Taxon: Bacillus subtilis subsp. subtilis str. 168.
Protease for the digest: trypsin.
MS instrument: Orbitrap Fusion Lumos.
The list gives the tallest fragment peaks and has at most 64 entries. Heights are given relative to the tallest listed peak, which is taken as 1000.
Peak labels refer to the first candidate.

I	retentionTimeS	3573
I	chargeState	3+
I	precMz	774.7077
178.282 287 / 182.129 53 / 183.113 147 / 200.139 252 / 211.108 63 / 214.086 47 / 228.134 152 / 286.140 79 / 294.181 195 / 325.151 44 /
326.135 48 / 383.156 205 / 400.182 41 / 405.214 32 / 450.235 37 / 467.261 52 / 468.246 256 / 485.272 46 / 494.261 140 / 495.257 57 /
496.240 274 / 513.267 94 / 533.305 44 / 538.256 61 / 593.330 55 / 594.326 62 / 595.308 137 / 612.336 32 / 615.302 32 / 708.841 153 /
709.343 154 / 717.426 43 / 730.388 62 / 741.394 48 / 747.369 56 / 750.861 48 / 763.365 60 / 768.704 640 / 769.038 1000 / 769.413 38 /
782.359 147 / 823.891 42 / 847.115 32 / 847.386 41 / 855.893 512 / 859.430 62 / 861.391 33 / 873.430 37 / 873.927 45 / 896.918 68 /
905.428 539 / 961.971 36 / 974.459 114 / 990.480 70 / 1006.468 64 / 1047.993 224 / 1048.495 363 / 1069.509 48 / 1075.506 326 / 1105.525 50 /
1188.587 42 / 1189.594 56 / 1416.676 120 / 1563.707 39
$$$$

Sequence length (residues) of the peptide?
21 amino acid residues.

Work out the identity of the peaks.
294.181 = y2, 494.261 = y4, 593.330 = y5, 730.388 = y6, 859.430 = y7, 974.459 = y8, 1075.506 = y9, 538.256 = y9++, 1188.587 = y10, 1416.676 = y13, 708.841 = y13++, 1563.707 = y14, 782.359 = y14++, 855.893 = y15++, 905.428 = y16++, 961.971 = y17++, 990.480 = y18++, 1047.993 = y19++, 228.134 = b2, 400.182 = b4, 513.267 = b5, 612.336 = b6, 405.214 = y3-H2O, 823.891 = y15-CH4SO++, 847.386 = y15-NH3++, 873.430 = y16-CH4SO++, 896.918 = y16-NH3++, 211.108 = b2-NH3, 325.151 = b3-H2O, 326.135 = b3-NH3, 383.156 = b4-NH3, 495.257 = b5-H2O, 496.240 = b5-NH3, 594.326 = b6-H2O, 595.308 = b6-NH3, 741.394 = b7-H2O, 200.139 = a2, 485.272 = a5, 768.704 = p-H2O+++, 769.038 = p-NH3+++, 286.140 = int. DGI, 709.343 = y13++ M+1, 873.927 = y16-CH4SO++ M+1, 1048.495 = y19++ M+1, 1189.594 = y10 M+1

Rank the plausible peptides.
- QVDGIVFM[+15.9949]GGNITDEHVAEFK (confidence 0.99)

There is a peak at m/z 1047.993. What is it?
The m/z 1047.993 peak is y19++, meaning the last 19 residues (DGIVFMGGNITDEHVAEFK), charge 2+.

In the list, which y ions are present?
y2, y4, y5, y6, y7, y8, y9, y10, y13, y14, y15, y16, y17, y18 and y19.